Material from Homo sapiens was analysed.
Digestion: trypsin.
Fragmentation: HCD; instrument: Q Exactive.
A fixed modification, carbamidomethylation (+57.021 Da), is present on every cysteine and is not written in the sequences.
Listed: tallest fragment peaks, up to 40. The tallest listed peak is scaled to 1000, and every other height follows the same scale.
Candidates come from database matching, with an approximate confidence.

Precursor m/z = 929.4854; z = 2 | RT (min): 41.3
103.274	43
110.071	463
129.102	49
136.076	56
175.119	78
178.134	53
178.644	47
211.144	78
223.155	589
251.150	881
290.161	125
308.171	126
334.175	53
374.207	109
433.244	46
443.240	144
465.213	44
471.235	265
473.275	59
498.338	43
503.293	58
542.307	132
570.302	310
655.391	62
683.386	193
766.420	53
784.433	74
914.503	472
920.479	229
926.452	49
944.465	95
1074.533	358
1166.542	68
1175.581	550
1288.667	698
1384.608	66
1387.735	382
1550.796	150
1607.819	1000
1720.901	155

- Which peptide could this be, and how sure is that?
  HLGYVLTCPSNLGTGLR
Reliability: almost certain

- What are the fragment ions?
  110.071,imm H
136.076,imm Y
175.119,y1+
223.155,a2+
251.150,b2+
290.161,b3-H2O+
308.171,b3+
334.175,int LGY
433.244,int LGYV
443.240,a4+
471.235,b4+
503.293,y5+
542.307,a5+
570.302,b5+
655.391,a6+
683.386,b6+
766.420,b7-H2O+
784.433,b7+
914.503,y9+
920.479,parent-H2O++
926.452,b8-H2O+
944.465,b8+
1074.533,y10+
1175.581,y11+
1288.667,y12+
1387.735,y13+
1550.796,y14+
1607.819,y15+
1720.901,y16+

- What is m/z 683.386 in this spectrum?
  m/z 683.386 represents b6+, namely the first 6 residues (HLGYVL), charge 1+.

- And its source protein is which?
  Creatine kinase M-type (CKM, P06732), residues 276 to 292.